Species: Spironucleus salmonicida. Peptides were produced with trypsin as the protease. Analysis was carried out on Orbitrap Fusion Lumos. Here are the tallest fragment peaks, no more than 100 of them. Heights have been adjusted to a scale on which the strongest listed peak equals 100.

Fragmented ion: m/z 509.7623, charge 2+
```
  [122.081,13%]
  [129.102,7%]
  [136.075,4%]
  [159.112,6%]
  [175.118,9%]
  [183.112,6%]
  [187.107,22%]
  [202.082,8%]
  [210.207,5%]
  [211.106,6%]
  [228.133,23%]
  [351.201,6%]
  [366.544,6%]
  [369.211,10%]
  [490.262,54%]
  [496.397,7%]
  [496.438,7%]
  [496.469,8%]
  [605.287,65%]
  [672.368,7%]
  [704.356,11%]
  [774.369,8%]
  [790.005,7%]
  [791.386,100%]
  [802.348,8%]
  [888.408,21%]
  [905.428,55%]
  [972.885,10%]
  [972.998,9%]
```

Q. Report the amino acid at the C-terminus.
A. Arginine, symbol R.

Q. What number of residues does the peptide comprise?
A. The peptide is 9 residues long.

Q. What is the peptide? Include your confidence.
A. INSVDSVER
Estimated confidence: 0.99

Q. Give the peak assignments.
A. internal SV-CO (159.112) | y1 (175.118) | internal SV (187.107) | internal NS (202.082) | b2-NH3 (211.106) | b2 (228.133) | y4 (490.262) | y5 (605.287) | y6 (704.356) | y7 (791.386) | y8-NH3 (888.408) | y8 (905.428)

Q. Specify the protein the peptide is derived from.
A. Dynein regulatory complex subunit 7 C-terminal domain-containing protein (SS50377_14676, V6LNV6), residues 1347 to 1355.